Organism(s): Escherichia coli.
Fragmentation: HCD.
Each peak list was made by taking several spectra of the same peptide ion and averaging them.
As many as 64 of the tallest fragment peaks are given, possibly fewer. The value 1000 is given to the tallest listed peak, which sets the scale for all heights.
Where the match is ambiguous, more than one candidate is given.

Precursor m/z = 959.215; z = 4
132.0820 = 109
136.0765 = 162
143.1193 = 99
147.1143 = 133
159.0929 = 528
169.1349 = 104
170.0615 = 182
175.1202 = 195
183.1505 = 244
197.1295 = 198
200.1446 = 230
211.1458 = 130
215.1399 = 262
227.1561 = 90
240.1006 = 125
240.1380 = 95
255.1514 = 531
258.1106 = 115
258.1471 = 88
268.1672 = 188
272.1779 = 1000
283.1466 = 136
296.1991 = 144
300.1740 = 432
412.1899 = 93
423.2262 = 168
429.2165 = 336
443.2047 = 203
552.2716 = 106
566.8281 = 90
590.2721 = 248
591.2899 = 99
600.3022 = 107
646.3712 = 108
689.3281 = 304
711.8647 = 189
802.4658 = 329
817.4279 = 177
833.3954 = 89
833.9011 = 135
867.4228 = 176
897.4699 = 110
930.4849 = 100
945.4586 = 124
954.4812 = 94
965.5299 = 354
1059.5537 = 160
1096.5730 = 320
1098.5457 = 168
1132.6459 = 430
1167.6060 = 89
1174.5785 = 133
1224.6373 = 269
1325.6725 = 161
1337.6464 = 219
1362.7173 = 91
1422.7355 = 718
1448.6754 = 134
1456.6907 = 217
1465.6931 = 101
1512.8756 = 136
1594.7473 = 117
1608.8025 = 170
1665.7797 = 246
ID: WLELGLTDEEKQN(deam)QLEQLAEQYDELKHEFEK (70%); alternatively WLELGLTDEEKQNQLEQ(deam)LAEQYDELKHEFEK (10%); alternatively another sequence or form (20%)
Interpreted peaks for the leading candidate: 136.08 [imm(Y)], 147.11 [y1], 159.09 [imm(W)], 258.15 [y2-H2O], 272.18 [a2], 300.17 [b2], 423.23 [y3], 429.22 [b3], 552.27 [y4], 689.33 [y5], 817.43 [y6], 833.40 [y13^2], 833.90 [y13^2 iso1], 945.46 [y15-NH3^2], 1059.55 [y8], 1174.58 [y9], 1337.65 [y10], 1448.68 [y11-NH3], 1465.69 [y11], 1594.75 [y12], 1665.78 [y13]